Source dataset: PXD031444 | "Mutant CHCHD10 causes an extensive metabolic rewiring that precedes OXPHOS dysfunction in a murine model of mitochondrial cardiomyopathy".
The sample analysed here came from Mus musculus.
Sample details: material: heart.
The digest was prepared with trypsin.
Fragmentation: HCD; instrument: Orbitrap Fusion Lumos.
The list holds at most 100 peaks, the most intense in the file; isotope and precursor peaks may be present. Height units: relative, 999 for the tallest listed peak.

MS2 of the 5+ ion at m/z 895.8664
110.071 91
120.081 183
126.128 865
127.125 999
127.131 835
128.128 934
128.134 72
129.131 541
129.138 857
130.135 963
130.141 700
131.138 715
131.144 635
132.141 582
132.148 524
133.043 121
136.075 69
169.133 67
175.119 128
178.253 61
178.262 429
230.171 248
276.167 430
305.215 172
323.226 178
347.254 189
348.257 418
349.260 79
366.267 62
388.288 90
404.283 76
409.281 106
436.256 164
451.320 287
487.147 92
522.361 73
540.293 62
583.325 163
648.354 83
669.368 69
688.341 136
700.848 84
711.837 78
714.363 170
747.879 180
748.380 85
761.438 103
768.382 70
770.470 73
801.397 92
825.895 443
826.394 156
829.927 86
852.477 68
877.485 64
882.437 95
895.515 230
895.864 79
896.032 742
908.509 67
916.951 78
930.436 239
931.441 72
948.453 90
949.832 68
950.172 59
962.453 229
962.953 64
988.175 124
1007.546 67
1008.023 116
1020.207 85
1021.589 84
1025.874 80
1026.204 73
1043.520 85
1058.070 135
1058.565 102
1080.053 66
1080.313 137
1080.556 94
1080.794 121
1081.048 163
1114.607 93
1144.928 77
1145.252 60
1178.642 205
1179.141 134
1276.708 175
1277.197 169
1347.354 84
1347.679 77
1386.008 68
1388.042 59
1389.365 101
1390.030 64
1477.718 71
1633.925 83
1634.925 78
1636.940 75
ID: [+304.2071]-MFMSELSGNVIDIC[+57.0215]PVGALTSK[+304.2071]PYAFTARPWETR with a sodium ion in place of a proton (+21.982 Da); the site is not settled - fairly confident
Protein's organism: Mus musculus
Measured neutral mass: 4474.296 Da
Peak identities: [(120.081, "imm(F)"), (126.128, "reporter ion"), (127.125, "reporter ion"), (127.131, "reporter ion"), (128.128, "reporter ion"), (128.134, "reporter ion"), (129.131, "reporter ion"), (129.138, "reporter ion"), (130.135, "reporter ion"), (130.141, "reporter ion"), (131.138, "reporter ion"), (131.144, "reporter ion"), (132.141, "reporter ion"), (132.148, "reporter ion"), (133.043, "imm(C(cam))"), (136.075, "imm(Y)"), (175.119, "y1"), (276.167, "y2"), (305.215, "tag ion"), (436.256, "b1"), (583.325, "b2"), (688.341, "y5"), (714.363, "b3"), (747.879, "y12++"), (748.380, "y12++ isotope"), (801.397, "b4"), (895.864, "prec^5"), (930.436, "b5"), (931.441, "b5 isotope"), (988.175, "y23+++"), (1007.546, "y14++"), (1025.874, "y24+++"), (1026.204, "y24+++ isotope"), (1043.520, "b6"), (1058.070, "y15++"), (1058.565, "y15++ isotope"), (1114.607, "y16++"), (1144.928, "y28+++"), (1178.642, "y18++"), (1179.141, "y18++ isotope"), (1276.708, "y20++"), (1347.354, "y33+++"), (1347.679, "y33+++ isotope"), (1477.718, "y12-NH3")]